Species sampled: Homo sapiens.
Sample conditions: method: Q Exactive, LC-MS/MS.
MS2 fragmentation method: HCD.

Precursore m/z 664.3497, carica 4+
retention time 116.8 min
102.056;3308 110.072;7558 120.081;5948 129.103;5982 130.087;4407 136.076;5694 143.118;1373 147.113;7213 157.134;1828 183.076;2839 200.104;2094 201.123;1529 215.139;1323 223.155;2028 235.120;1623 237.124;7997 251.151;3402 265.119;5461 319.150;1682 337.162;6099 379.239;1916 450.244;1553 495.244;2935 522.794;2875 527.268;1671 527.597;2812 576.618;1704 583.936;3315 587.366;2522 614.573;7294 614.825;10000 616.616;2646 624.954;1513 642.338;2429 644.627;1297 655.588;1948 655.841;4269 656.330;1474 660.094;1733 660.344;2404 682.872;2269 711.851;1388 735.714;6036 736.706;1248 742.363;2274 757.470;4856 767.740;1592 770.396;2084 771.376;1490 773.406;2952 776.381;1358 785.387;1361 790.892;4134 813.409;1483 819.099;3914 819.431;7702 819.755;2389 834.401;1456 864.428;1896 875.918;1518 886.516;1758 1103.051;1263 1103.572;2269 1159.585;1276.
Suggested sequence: AQHLGESTVRTIAMDGTEGLVRGQK (90%)
Mods: none
Chemical formula: C110H188N36O38S
Error: +3.4 ppm
Matched intensity: 54%
Protein: ATP synthase F(1) complex subunit beta, mitochondrial (ATP5F1B, P06576)
Position in protein: 100-124
Protein's organism: Homo sapiens
Precursor neutral mass: 2653.370 Da
Order taken from the database: A1-Q2, G5-A13, G19-L20, V21-Q24
Matched peaks:
102.056	Imm-E
110.072	Imm-H
129.103	y1-H2O
130.087	y1-NH3
147.113	y1
183.076	b2-NH3
200.104	b2
319.150	b3-H2O
337.162	b3
379.239	y7(2+)
450.244	b4
522.794	y10(2+)
587.366	y5
614.573	y23(4+)
614.825	y23(4+) isotope
660.094	prec-NH3(4+)
660.344	prec-NH3(4+) isotope
682.872	b13(2+)
735.714	y21(3+)
757.470	y7
773.406	y22(3+)
819.099	y23(3+)
819.431	y23(3+) isotope
834.401	b16(2+)
875.918	b17-H2O(2+)
886.516	y8
1103.051	y21(2+)
1159.585	y11